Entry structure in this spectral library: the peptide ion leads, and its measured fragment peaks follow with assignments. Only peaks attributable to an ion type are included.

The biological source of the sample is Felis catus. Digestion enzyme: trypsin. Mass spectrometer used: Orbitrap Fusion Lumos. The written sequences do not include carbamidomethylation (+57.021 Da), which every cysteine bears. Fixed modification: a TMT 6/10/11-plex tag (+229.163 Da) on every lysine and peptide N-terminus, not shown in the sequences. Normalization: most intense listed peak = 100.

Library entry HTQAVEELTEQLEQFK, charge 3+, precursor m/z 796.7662
512.766;100% [b7++] 780.445;79% [y4]
523.344;75% [y2] 376.275;74% [y1]
1024.525;64% [b7] 651.402;61% [y3]
448.245;58% [b6++] 675.349;51% [b10-H2O++]
610.827;51% [b9-H2O++] 766.440;46% [b5]
334.190;43% [b4++] 895.483;42% [b6]
667.371;40% [b4] 893.527;38% [y5]
684.356;38% [b10++] 230.170;36% [intact tag]
1137.607;34% [b8] 110.071;30% [imm(H)]
383.724;22% [b5++] 596.334;20% [b3]
634.376;17% [y3-NH3] 619.832;14% [b9++]
762.433;14% [y4-H2O] 298.671;12% [b3++]
569.308;12% [b8++] 1004.564;12% [y6-NH3]
1150.627;12% [y7] 1251.675;11% [y8]
367.229;11% [b1] 1367.689;10% [b10]
231.097;9% [int(TE)] 242.150;9% [int(QL)]
101.071;9% [imm(Q)] 468.276;8% [b2]
748.385;8% [b11++] 215.139;8% [int(LT)]
197.128;8% [int(LT-H2O)]
Assignment confidence: very strong

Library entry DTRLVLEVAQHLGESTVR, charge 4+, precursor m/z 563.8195
678.400;100% [b10++ M+1] 648.332;78% [y6]
110.071;76% [imm(H)] 677.899;73% [b10++]
761.416;50% [y7] 613.870;43% [b9++]
528.816;36% [b7++] 578.351;30% [b8++]
345.197;23% [b1] 462.267;21% [y4]
230.170;17% [intact tag] 175.119;13% [y1]
101.071;12% [imm(Q)] 898.470;9% [y8]
591.306;7% [y5] 300.158;5% [int(EVA)]
102.055;4% [imm(E)] 112.087;3% [imm(R-NH3)]
Assignment confidence: very strong

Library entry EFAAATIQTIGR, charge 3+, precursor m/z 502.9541
230.170;100% [intact tag] 574.331;96% [y5]
648.355;89% [b4] 577.319;62% [b3]
802.428;52% [b6-H2O] 719.392;47% [b5]
687.410;36% [y6] 556.320;34% [y5-H2O]
557.304;27% [y5-NH3] 101.071;27% [imm(Q)]
792.444;26% [a6] 446.271;26% [y4]
820.443;25% [b6] 120.080;23% [imm(F)]
102.055;22% [imm(E)] 620.364;22% [a4]
Assignment confidence: very strong

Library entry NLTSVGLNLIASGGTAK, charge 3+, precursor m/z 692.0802
801.467;100% [b6] 1028.594;74% [b8]
820.473;73% [y7] 749.436;57% [y6]
376.276;55% [y1] 744.446;45% [b5]
662.405;43% [y5] 230.170;41% [intact tag]
914.550;36% [b7] 1141.678;31% [b9]
447.314;29% [y2] 605.383;29% [y4]
645.379;28% [b4] 401.238;22% [int(LTSV)]
933.558;18% [y8] 558.344;13% [b3]
548.360;12% [y3] 285.156;10% [int(GLN)]
171.113;10% [int(GL)] 716.450;9% [a5]
627.366;9% [b4-H2O] 731.427;9% [y6-H2O]
644.391;8% [y5-H2O] 228.134;7% [int(LN)]
587.369;7% [y4-H2O] 1254.759;7% [b10]
726.434;7% [b5-H2O] 384.225;6% [int(VGLN)]
200.139;6% [int(LN-CO)] 530.351;6% [a3]
Assignment confidence: very strong

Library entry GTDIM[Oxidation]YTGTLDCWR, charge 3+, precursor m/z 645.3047
503.267;100% [b3] 616.351;93% [b4]
230.170;61% [intact tag] 136.075;52% [imm(Y)]
763.385;46% [b5] 907.409;44% [y7]
1008.456;29% [y8] 521.229;20% [y3]
175.119;19% [y1] 749.341;17% [y5]
990.450;15% [y8-H2O] 699.385;14% [b5-CH4SO]
636.257;14% [y4]
Assignment confidence: very strong

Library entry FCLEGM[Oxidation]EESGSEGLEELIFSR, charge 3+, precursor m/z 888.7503
836.415;100% [b5] 1063.575;75% [y9]
779.394;68% [b4] 409.219;50% [y3]
893.470;48% [y7] 230.169;48% [intact tag]
650.352;42% [b3] 983.450;40% [b6]
537.268;32% [b2] 764.427;32% [y6]
522.303;30% [y4] 635.385;28% [y5]
102.055;26% [imm(E)] 919.453;25% [b6-CH4SO]
1423.699;23% [y13] 259.092;23% [int(EE)]
1336.664;22% [y12] 1112.493;22% [b7]
175.118;21% [y1] 1192.614;21% [y10]
241.081;20% [int(EE-H2O)] 262.150;20% [y2]
1177.535;19% [b8-CH4SO] 1006.547;17% [y8]
622.357;17% [a3] 1279.646;16% [y11]
1048.496;12% [b7-CH4SO] 334.105;12% [int(EGM[Oxidation])]
818.405;11% [b5-H2O] 751.400;10% [a4]
277.085;10% [int(M[Oxidation]E)]
Assignment confidence: very strong